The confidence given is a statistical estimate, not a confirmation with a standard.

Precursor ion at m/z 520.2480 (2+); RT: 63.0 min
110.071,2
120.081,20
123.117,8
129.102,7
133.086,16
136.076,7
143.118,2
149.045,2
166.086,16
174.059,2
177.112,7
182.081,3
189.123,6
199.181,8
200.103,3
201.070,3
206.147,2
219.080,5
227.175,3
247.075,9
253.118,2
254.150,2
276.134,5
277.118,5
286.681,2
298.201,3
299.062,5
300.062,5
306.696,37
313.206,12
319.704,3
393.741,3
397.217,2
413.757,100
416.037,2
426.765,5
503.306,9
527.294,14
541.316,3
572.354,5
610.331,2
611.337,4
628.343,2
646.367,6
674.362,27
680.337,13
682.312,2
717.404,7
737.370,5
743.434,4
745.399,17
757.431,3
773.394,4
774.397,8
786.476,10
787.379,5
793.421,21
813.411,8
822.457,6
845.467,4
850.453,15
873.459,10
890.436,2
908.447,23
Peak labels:
166.086  y1 +F
253.118  y2 +S
680.337  y6
793.421  y7 +L
397.217  y7^2
908.447  y8 +D
247.075  b2 +MD
787.379  b7
890.436  y8-H2O
219.080  a2
120.081  immonium F
Proposed sequence: MDLGRVDSF
Certainty: confident
Explained intensity: 21% | Cleavages seen: 5 of 8 | Protein: ATP-binding cassette sub-family A member 9 (ABCA9, Q8IUA7) | Protein's organism: Homo sapiens | Order not fixed by the main ion series: G4-D7

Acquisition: Biological source: Homo sapiens. Sample conditions: extract: HLA-I bound peptides (immunoprecipitation). The peptides went into the measurement without being digested by a protease. Instrument: Orbitrap Fusion Lumos, HCD.